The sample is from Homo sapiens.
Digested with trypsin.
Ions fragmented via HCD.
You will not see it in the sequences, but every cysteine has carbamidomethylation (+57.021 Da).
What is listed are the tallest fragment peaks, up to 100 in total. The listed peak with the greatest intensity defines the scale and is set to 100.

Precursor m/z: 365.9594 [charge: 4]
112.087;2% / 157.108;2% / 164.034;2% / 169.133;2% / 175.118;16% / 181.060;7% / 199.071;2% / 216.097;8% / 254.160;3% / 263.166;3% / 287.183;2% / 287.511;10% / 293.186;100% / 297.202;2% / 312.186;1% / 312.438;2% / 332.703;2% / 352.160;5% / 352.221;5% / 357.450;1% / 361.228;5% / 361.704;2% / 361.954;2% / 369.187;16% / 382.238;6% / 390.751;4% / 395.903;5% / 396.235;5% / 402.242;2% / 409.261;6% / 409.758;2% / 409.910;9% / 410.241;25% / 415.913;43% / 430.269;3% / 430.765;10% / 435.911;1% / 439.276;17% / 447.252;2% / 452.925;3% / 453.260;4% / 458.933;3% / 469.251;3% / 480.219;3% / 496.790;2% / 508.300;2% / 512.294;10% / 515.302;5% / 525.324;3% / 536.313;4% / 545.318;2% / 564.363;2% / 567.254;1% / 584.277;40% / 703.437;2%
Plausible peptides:
1. SQPRDPVRPPRR (prob. 0.99)
PTMs: none
Elemental formula: C61H105N25O17
Monoisotopic mass: 1459.8120 Da
Precursor error: -2.4 ppm
Share of listed intensity explained: 68%
Residues the ladder does not order: S1-Q2, P3-R4, V7-R8, P9-R11
Fragment matches: immonium R-NH3 at 112.087 | y1-H2O at 157.108 | y1 at 175.118 | b2-NH3 at 199.071 | b2 at 216.097 | int(PR) at 254.160 | y4 2+ at 263.166 | y7 3+ at 293.186 | y10 4+ at 312.186 | y5-NH3 2+ at 332.703 | precursor-NH3 4+ at 361.704 | precursor-NH3 4+ 13C at 361.954 | int(PRD) at 369.187 | y6-NH3 2+ at 382.238 | y6 2+ at 390.751 | y10 3+ at 415.913 | y7-NH3 2+ at 430.765 | y7 2+ at 439.276 | b4 at 469.251 | y8 2+ at 496.790 | y4-NH3 at 508.300 | y4 at 525.324 | b5-NH3 at 567.254 | b5 at 584.277 | int(PVRPPR) at 703.437